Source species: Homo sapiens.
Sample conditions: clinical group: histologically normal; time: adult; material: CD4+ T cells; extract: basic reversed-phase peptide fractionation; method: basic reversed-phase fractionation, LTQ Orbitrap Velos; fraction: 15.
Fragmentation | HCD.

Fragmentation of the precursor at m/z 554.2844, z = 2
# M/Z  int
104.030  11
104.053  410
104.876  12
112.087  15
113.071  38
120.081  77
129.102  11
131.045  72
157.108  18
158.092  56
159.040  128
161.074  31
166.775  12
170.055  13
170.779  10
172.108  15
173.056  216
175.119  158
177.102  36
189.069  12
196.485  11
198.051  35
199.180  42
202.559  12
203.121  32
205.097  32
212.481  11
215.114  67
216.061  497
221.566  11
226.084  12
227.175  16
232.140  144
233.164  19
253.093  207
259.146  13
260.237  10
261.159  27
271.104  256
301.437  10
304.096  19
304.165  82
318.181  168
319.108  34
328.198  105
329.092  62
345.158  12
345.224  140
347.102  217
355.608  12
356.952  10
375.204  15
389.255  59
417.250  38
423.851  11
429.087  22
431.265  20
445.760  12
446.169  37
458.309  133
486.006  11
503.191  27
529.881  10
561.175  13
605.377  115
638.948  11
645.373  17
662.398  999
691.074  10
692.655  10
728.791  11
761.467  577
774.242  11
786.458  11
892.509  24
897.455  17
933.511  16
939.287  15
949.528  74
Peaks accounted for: 175.119 [y1], 232.140 [y2], 345.224 [y3], 458.309 [y4], 605.377 [y5], 662.398 [y6], 761.467 [y7], 892.509 [y8], 949.528 [y9], 159.040 [b1], 216.061 [b2], 347.102 [b3], 446.169 [b4], 503.191 [b5], 157.108 [y1-H2O], 158.092 [y1-NH3], 215.114 [y2-NH3], 328.198 [y3-NH3], 645.373 [y6-NH3], 198.051 [b2-H2O], 329.092 [b3-H2O], 131.045 [a1], 319.108 [a3], 161.074 [GM-CO internal], 177.102 [GF-CO internal], 189.069 [GM internal], 199.180 [II-CO internal], 205.097 [GF internal], 227.175 [II internal], 233.164 [FI-CO internal], 261.159 [FI internal], 304.165 [VGF internal], 318.181 [GFI internal], 345.158 [GMVG internal], 417.250 [VGFI internal], 431.265 [GFII internal], 104.053 [Imm-M], 112.087 [Imm-R-NH3], 120.081 [Imm-F]
Top hit: (+43.01)-DGMVGFIIGR [99%]
Modified residues: carbamylation on the N-terminus | Formula: C48H78N14O14S | Error: -0.0 ppm | Explained intensity: 79% | Taxon: Homo sapiens | Measured neutral mass: 1106.554 Da | Stretches of unproven order: none